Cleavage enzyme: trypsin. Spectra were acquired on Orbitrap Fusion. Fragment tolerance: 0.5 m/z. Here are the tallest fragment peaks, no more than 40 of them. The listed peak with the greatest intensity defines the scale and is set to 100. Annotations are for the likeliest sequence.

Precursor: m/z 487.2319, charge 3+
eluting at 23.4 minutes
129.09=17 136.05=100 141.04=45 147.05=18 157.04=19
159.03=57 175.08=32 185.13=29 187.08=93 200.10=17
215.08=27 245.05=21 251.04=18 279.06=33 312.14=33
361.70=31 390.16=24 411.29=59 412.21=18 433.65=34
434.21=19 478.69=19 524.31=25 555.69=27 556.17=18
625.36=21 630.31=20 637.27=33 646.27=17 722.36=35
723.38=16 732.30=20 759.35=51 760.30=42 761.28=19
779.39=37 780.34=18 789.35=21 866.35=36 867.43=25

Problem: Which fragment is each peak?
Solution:
175.08	y1 +R
312.14	y2 +H
411.29	y3 +V
524.31	y4 +I
625.36	y5 +T
722.36	y6 +P
361.70	y6++
779.39	y7 +G
390.16	y7++
866.35	y8 +S
433.65	y8++
555.69	y10++ +DE
637.27	y11++ +Y
187.08	b2 +GE
159.03	a2
157.04	y1-H2O or y2++
136.05	imm(Y)
412.21	y3 iso1
723.38	y6 iso1
780.34	y7 iso1
867.43	y8 iso1

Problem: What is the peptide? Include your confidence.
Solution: {"GEYDESGPTIVHR": 0.99}

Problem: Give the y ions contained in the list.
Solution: y1, y2, y3, y4, y5, y6, y7, y8, y10 and y11.

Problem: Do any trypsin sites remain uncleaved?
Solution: Count: 0.

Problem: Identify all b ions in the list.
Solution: b2.